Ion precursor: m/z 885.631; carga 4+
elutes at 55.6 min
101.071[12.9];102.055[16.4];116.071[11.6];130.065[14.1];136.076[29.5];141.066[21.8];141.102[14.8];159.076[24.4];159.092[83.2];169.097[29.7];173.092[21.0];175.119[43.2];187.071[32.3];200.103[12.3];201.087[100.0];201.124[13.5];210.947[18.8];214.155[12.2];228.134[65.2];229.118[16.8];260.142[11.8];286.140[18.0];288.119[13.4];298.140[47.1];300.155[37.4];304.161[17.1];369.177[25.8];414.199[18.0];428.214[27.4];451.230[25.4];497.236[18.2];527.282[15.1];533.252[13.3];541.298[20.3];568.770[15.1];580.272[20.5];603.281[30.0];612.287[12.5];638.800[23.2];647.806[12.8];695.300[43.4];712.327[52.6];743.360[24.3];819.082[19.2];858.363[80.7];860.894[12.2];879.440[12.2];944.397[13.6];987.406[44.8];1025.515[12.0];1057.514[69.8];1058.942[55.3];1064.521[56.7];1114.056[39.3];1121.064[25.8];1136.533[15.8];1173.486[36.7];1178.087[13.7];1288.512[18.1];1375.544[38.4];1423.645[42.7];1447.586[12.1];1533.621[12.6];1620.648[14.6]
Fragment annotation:
175.119	y(1)
304.161	y(2)
451.230	y(3)
580.272	y(4)
695.300	y(5)
858.363	y(6)
987.406	y(7)
1173.486	y(8)
1288.512	y(9)
1375.544	y(10)
1533.621	y(12)
1620.648	y(13)
1058.942	y(18)++
229.118	b(2)
533.252	b(11)++
1136.533	b(12)
568.770	b(12)++
612.287	b(13)++
647.806	b(14)++
1423.645	b(15)
712.327	b(15)++
860.894	b(18)++
603.281	b(13)-H2O++
638.800	b(14)-H2O++
201.124	a(2)
141.066	internal-SA-H2O
141.102	internal-PA-CO
159.076	internal-SA
169.097	internal-PA
173.092	internal-AE-CO
200.103	internal-AQ
201.087	internal-AE
288.119	internal-AES
298.140	internal-AEP
369.177	internal-AEPA
497.236	internal-PAEAQ
101.071	imm Q
102.055	imm E
136.076	imm Y
159.092	imm W
Suggested sequence: LDVNGAHAESAASAEPAEAQSSASDWEYDEFER
How sure: near certain, 99%
Close rivals: none close
Mods: none
Formula: C149H215N41O60
Matched intensity: 66%
Backbone bonds with an ion: 19 of 32
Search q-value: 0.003
From protein: Chemotaxis protein CheA (cheA, P29072)
Protein positions: 120-152
Species: Bacillus subtilis

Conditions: Sample origin: Bacillus subtilis subsp. subtilis str. 168. Conditions of this sample: strain: 168; material: cell debris (insoluble fraction); treatment: in-cell crosslinking with DSSO; fraction: SCX 3, SEC 7. Protein digestion was performed with trypsin. These spectra were measured on Q Exactive HF.